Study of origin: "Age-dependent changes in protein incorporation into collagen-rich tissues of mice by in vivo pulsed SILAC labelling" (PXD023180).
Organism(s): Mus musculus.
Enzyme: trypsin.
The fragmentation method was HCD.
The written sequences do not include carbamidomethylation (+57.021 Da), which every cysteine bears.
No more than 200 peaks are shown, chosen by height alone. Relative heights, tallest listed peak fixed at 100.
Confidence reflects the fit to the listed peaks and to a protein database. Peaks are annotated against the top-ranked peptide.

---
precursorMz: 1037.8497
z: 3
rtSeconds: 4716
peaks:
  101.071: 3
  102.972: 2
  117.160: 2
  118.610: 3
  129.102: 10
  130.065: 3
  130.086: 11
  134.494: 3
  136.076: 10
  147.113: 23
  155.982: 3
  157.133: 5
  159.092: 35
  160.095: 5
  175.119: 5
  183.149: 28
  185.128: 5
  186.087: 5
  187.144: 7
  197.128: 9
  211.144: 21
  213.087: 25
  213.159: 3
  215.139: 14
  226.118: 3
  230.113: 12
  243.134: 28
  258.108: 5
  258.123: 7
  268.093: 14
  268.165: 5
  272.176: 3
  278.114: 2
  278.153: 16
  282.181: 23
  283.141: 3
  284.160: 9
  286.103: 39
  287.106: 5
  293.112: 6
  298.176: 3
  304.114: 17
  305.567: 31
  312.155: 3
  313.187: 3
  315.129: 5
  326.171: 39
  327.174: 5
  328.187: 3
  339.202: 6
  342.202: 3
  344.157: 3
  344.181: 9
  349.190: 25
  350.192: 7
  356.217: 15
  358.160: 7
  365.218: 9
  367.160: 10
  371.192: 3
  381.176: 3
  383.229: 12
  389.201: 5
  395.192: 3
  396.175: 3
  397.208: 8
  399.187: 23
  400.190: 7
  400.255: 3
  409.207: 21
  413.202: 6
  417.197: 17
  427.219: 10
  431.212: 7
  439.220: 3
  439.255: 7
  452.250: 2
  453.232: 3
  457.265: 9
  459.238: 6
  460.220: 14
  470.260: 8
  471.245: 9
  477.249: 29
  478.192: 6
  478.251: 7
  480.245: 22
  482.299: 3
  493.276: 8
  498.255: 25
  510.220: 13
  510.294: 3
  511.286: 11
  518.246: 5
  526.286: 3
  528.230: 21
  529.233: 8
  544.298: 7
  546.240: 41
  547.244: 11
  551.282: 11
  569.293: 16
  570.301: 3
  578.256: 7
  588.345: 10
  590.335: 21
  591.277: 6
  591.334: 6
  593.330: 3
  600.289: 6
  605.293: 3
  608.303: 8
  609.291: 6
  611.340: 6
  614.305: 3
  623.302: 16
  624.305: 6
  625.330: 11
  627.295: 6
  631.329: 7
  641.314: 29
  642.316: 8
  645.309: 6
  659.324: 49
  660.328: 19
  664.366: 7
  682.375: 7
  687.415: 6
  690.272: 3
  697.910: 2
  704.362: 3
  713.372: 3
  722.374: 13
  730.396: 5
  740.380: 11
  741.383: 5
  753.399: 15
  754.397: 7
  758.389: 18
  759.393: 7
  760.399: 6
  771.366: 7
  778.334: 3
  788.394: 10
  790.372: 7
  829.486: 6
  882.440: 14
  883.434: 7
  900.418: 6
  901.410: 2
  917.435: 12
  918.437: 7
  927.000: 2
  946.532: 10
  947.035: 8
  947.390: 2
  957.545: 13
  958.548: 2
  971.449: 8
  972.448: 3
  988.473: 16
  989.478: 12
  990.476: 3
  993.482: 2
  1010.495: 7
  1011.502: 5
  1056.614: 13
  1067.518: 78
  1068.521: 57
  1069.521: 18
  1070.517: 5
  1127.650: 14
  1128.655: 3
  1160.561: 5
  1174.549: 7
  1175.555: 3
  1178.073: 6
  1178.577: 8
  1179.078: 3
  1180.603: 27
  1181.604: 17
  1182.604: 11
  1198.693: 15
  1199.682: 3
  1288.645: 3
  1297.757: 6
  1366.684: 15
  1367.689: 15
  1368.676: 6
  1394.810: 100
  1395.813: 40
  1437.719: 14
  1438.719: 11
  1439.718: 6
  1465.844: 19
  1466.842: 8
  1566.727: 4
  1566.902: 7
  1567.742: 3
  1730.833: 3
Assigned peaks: immonium Q (101.07), y1-H2O (129.10), y1-NH3 (130.09), immonium Y (136.08), y1 (147.11), immonium W (159.09), immonium W isotope (160.10), y2 (278.15), internal-PIA (282.18), b3-H2O (286.10), b3-H2O isotope (287.11), b3 (304.11), internal-LQA (313.19), internal-GQE (315.13), internal-TLE-H2O (326.17), internal-TLE-H2O isotope (327.17), internal-ELV (342.20), internal-TQN (344.16), internal-TLE (344.18), y3 (349.19), y3 isotope (350.19), internal-LEL (356.22), internal-PIAT (383.23), a4 (389.20), b4-H2O (399.19), b4-H2O isotope (400.19), b4 (417.20), internal-STLE (431.21), internal-ELVP (439.26), internal-TLEL (457.27), y4-H2O (459.24), y4-NH3 (460.22), y4 (477.25), internal-NYEA (478.19), y4 isotope (478.25), internal-PIATQ (511.29), a5 (518.25), b5-H2O (528.23), b5-H2O isotope (529.23), b5 (546.24), b5 isotope (547.24), y5 (590.34), y5 isotope (591.33), internal-PIATQN (625.33), a6 (631.33), b6-H2O (641.31), b6-H2O isotope (642.32), b6 (659.32), b6 isotope (660.33), a7 (730.40), b7-H2O (740.38), b7-H2O isotope (741.38), y6 (753.40), y6 isotope (754.40), b7 (758.39), b7 isotope (759.39), b7 2nd isotope (760.40), y7 (882.44), y7 isotope (883.43), y8 (1010.50), y8 isotope (1011.50), y9 (1067.52), y9 isotope (1068.52), y9 2nd isotope (1069.52), y9 3rd isotope (1070.52), y10 (1180.60), y10 isotope (1181.60), y10 2nd isotope (1182.60), y11 (1366.68), y11 isotope (1367.69), y11 2nd isotope (1368.68), y12 (1437.72), y12 isotope (1438.72), y12 2nd isotope (1439.72)
Candidate: DSTLELVPIATQNYEAWLGQEYLQAMK
Match probability: 0.99
Modified residues: none; Formula: C140H215N33O45S; Share of listed intensity explained: 51%; Bond coverage: 17 of 26; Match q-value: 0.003; Source protein: Melanotransferrin (Meltf, Q9R0R1); Protein's organism: Mus musculus